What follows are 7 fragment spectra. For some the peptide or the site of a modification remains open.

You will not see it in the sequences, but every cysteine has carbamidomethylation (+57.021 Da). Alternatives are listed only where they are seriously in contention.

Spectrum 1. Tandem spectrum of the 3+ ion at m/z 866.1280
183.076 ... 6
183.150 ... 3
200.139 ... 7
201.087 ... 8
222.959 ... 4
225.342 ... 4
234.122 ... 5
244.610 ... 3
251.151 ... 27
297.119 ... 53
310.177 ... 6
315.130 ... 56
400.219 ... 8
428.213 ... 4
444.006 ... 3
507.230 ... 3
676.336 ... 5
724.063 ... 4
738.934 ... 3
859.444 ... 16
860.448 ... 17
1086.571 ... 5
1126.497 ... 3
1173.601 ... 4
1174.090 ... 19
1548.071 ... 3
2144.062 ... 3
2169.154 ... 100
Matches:
  EANLPLEQAHKITEEVENKIYK (0.60)
  none of these (0.40)
Labelled peaks: y18 = 2169.154 | b3 = 315.130 | b3-H2O = 297.119 | precursor-NH3 3+ = 860.448 | b2 = 201.087 | a4 = 400.219 | y2 = 310.177 | b2-H2O = 183.076 | int PLEQAH = 676.336 | b4 = 428.213

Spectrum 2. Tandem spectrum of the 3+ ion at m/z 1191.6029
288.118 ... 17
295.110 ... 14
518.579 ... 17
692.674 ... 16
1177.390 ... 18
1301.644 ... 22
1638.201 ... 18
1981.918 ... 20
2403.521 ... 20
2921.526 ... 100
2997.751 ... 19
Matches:
  ESTYGNPQTIEEALAKEIILASNNDMASHAVKK (0.60)
  none of these (0.40)
Labelled peaks: y27 = 2921.526 | y12 = 1301.644

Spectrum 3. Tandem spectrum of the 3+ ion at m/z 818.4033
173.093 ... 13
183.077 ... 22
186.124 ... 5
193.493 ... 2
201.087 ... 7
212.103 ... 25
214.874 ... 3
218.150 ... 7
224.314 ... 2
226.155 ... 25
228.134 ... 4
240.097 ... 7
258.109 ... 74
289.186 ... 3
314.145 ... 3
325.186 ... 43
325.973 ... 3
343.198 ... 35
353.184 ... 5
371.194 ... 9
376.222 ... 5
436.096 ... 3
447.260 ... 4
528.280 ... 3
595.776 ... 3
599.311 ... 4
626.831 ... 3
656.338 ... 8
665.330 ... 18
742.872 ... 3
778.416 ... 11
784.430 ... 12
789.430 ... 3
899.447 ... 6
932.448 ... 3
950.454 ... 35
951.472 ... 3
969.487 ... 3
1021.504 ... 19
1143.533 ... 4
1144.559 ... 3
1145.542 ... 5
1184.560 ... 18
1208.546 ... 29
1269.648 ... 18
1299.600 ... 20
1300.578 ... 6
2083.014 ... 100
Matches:
  EAGIPKGSGTAGKDYAGDLSMASAAK (0.99)
Protein: Large ribosomal subunit protein uL11 (rpl11p, A0A060HVY1)
Species: Nitrososphaera viennensis
Order taken from the database: E1-A2, P5-A11, G12-K13, G17-D18, S20-M21, A25-K26
Labelled peaks: y22 = 2083.014 | b3 = 258.109 | y10 = 950.454 | a4 = 343.198 | int PK = 226.155 | b2-H2O = 183.077 | y13 = 1299.600 | y11 = 1021.504 | b14 = 1269.648 | y12 = 1184.560 | y7 = 665.330 | a2 = 173.093 | y8 = 778.416 | b4 = 371.194 | y2 = 218.150 | b3-H2O = 240.097 | b2 = 201.087 | b4-H2O = 353.184 | int KG = 186.124 | y4 = 376.222 | b25-NH3 2+ = 1145.542 | y5 = 447.260 | y3 = 289.186 | int PKGSGT = 528.280 | b11 = 969.487 | y10-H2O = 932.448

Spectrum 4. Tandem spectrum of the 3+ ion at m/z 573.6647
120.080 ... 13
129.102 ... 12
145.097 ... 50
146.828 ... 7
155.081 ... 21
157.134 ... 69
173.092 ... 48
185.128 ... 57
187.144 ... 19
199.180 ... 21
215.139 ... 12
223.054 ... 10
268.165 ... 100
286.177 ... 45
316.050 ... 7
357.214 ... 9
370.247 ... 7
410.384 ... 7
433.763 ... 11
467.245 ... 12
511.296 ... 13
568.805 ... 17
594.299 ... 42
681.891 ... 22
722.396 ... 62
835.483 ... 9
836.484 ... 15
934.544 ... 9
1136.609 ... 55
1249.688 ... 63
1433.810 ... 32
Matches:
  ATLAIIDSVLKQGSFR (0.99)
Protein: Uncharacterized protein (NVIE_023310, A0A060HJ35)
Species: Nitrososphaera viennensis
Order taken from the database: A1-T2, Q12-R16
Labelled peaks: b3-H2O = 268.165 | int LA-CO = 157.134 | y11 = 1249.688 | y6 = 722.396 | int LA = 185.128 | y10 = 1136.609 | a2 = 145.097 | b2 = 173.092 | b3 = 286.177 | y5 = 594.299 | y13 = 1433.810 | y12 2+ = 681.891 | b2-H2O = 155.081 | int TL-CO = 187.144 | y10 2+ = 568.805 | Imm-F = 120.080 | y9 2+ = 511.296 | int TL = 215.139 | b4 = 357.214 | y8 = 934.544 | y7 = 835.483 | int LKQ = 370.247

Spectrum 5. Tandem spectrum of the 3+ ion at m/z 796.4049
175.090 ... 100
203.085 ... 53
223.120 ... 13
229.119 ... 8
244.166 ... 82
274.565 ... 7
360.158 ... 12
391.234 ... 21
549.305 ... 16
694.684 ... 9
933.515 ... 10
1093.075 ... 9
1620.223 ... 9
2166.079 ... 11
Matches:
  AMLDMLIEHELSAGDIVSAFPK (0.60)
  none of these (0.40)
Labelled peaks: a2 = 175.090 | y2 = 244.166 | b2 = 203.085 | y3 = 391.234 | y5 = 549.305 | int MLD = 360.158 | y9 = 933.515 | y20 2+ = 1093.075 | int LD = 229.119

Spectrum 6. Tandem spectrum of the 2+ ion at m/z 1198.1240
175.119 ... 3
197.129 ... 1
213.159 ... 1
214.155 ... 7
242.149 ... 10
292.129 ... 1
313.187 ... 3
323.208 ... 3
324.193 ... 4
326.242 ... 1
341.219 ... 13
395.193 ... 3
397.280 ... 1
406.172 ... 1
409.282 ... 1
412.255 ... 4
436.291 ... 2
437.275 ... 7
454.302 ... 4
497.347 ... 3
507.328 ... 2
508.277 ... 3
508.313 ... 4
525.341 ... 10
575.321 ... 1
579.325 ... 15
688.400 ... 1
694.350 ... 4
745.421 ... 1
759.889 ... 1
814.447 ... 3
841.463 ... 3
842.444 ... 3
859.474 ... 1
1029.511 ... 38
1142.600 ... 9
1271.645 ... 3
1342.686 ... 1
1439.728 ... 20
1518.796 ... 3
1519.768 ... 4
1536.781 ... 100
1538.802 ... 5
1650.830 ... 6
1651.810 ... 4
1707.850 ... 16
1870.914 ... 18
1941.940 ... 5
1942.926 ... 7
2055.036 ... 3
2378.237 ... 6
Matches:
  QIVLAYGNPPAEIPTHDFGSLR (0.99)
Protein: Uncharacterized protein (NVIE_013950, A0A060HK17)
Species: Nitrososphaera viennensis
Order taken from the database: Q1-I2, P14-H16, F18-L21
Labelled peaks: y14 = 1536.781 | y9 = 1029.511 | y13 = 1439.728 | y17 = 1870.914 | y16 = 1707.850 | y5 = 579.325 | b3 = 341.219 | b5 = 525.341 | b2 = 242.149 | y10 = 1142.600 | a2 = 214.155 | b4-NH3 = 437.275 | y15 = 1650.830 | y18 = 1941.940 | b4 = 454.302 | b5-NH3 = 508.313 | b3-NH3 = 324.193 | y14-NH3 = 1519.768 | y6 = 694.350 | y19 = 2055.036 | b8-NH3 = 842.444 | int PPAE = 395.193 | a5 = 497.347 | b3-H2O = 323.208 | int PPAEI = 508.277 | y1 = 175.119 | b8-H2O = 841.463 | y11 = 1271.645 | y14-H2O = 1518.796 | b4-H2O = 436.291 | b5-H2O = 507.328 | b6 = 688.400 | int IV = 213.159 | int IVL = 326.242 | b8 = 859.474 | y14-H2O 2+ = 759.889 | int AYGN = 406.172 | b7 = 745.421 | y12 = 1342.686 | int IVLA = 397.280 | int AYG = 292.129

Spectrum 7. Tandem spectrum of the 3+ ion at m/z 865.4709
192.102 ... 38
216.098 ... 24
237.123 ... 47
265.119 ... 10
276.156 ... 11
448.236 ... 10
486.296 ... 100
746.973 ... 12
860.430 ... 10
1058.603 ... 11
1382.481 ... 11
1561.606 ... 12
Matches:
  YTSQIEQIIAYLDKLDTIPLEK (0.60)
  none of these (0.40)
Labelled peaks: y4 = 486.296 | a2 = 237.123 | int SQ = 216.098 | y2 = 276.156 | b2 = 265.119

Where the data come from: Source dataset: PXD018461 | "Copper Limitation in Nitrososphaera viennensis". Organism(s): Nitrososphaera viennensis EN76. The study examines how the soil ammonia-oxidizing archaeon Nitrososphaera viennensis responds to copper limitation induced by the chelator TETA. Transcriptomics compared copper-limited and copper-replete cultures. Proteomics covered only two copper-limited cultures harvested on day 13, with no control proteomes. The proteins had been digested by trypsin. The mass spectrometer used for acquisition was Q Exactive Plus. Fragments with a clear isotope pattern were recalculated as singly charged ions.